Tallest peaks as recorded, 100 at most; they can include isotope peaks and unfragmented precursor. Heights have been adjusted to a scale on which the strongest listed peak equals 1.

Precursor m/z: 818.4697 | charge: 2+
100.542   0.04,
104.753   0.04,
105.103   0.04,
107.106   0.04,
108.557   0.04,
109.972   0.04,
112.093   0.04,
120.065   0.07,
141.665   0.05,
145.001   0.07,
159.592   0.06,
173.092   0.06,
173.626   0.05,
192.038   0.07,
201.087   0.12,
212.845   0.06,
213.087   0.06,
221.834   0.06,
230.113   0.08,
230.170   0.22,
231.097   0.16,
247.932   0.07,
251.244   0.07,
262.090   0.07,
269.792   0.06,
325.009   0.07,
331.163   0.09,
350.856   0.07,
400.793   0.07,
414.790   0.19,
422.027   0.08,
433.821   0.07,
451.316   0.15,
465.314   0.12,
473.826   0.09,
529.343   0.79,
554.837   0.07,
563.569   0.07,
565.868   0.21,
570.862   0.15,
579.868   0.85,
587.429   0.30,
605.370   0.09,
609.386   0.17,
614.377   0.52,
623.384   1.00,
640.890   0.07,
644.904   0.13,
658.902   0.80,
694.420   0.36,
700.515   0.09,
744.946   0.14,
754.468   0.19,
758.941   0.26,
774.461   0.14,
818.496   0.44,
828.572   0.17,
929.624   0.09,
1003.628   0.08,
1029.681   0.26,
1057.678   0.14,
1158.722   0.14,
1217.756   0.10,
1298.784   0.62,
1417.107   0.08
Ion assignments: 120.065 -> y1 +T; 587.429 -> b1 +(+229.16)-K(+229.16); 700.515 -> b2 +I; 828.572 -> b3 +Q; 929.624 -> b4 +T; 1057.678 -> b5 +Q; 529.343 -> b5++; 1158.722 -> b6 +T; 579.868 -> b6++; 623.384 -> b7++ +S; 658.902 -> b8++ +A; 694.420 -> b9++ +A; 758.941 -> b10++ +E; 231.097 -> y2-H2O; 570.862 -> b6-H2O++; 614.377 -> b7-H2O++; 1298.784 -> b8-H2O; 1029.681 -> a5; 173.092 -> int AE-CO; 201.087 -> int AE; 230.113 -> int QT; 331.163 -> int TQT; 230.170 -> intact tag
Candidate: (+229.16)-K(+229.16)IQTQTSAAET
Match confidence: secure
Monoisotopic mass: 1634.9245 Da
Precursor mass error: +0.2 ppm
Matched intensity: 65%
Bonds covered: 10 of 10
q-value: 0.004
Termini: one end was not made by the enzyme
Residues the ladder does not order: none

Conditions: The biological material was derived from Canis lupus familiaris. Protein digestion was performed with trypsin. The experiment used Orbitrap Fusion Lumos as its mass spectrometer.